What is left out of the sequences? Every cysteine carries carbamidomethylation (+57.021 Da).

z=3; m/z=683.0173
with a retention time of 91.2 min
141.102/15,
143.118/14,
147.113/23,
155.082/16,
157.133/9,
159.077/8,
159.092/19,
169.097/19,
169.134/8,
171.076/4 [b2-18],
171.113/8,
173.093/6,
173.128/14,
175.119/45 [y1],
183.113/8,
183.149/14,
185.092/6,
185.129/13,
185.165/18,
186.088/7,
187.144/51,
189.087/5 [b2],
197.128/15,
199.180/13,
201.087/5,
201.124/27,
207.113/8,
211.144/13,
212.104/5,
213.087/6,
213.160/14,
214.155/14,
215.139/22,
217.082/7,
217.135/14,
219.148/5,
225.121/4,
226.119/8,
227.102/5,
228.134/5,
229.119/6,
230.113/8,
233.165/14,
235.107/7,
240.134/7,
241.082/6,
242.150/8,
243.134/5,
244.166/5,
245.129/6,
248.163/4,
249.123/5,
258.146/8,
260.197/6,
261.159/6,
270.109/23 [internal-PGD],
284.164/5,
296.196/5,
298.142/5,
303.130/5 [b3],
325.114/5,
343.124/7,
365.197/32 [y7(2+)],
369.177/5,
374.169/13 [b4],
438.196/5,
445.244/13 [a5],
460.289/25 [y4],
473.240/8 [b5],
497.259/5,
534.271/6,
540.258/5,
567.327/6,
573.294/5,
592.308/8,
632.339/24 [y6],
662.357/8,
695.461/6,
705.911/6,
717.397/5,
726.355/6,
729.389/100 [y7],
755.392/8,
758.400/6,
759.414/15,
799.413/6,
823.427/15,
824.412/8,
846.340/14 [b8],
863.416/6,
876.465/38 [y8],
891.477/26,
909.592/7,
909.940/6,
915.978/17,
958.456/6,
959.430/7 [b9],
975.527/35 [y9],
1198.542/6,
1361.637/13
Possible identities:
* TSNAVEEDLIVFPGDATLR: 99%
Monoisotopic mass: 2046.0269 Da; Precursor mass error: +1.5 ppm; Matched intensity: 33%; Backbone bonds with an ion: 12 of 18; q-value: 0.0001; Source protein: Pru domain-containing protein (PANT1444_LOCUS17687, A0A7S0NBG7); Protein positions: 79-97; Species: Phaeocystis antarctica; Stretches of unproven order: T1-S2, E6-D8, G14-D15, A16-L18

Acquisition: The sample was obtained from Phaeocystis antarctica. Enzyme: trypsin. Tandem mass spectra were obtained on Q Exactive.